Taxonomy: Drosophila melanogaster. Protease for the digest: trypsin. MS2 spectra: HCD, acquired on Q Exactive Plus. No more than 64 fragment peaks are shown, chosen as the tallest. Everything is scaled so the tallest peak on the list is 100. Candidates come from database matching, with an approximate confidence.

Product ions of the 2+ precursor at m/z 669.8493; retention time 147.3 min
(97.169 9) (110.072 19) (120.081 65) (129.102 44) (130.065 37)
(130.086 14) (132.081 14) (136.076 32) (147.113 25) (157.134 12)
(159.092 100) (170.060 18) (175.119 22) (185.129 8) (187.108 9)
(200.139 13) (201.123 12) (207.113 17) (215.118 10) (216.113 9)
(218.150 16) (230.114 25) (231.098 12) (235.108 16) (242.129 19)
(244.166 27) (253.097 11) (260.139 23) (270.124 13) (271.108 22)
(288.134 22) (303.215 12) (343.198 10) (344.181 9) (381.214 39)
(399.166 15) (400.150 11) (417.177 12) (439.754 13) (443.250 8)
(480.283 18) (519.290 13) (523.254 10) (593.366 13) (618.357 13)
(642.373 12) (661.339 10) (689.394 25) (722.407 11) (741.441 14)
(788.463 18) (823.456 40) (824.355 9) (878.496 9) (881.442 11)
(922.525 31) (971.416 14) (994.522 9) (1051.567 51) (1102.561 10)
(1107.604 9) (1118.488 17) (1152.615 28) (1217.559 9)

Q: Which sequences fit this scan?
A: WTEVTELVYAK
Confidence: secure

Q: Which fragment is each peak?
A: 129.102 y1-H2O, 130.086 y1-NH3, 136.076 imm(Y), 147.113 y1, 159.092 imm(W), 200.139 y2-H2O, 201.123 y2-NH3, 207.113 internal YA-CO, 218.150 y2, 231.098 internal TE, 235.108 internal YA, 260.139 a2, 270.124 b2-H2O, 288.134 b2, 344.181 internal TEL, 381.214 y3, 399.166 b3-H2O, 417.177 b3, 443.250 internal VTEL, 480.283 y4, 593.366 y5, 661.339 parent-NH3++, 722.407 y6, 823.456 y7, 922.525 y8, 1051.567 y9, 1152.615 y10

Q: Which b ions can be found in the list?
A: b2 and b3.

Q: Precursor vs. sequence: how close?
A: From the calculated m/z, 669.8506, an error of -2.0 ppm follows.

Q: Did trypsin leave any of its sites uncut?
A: None.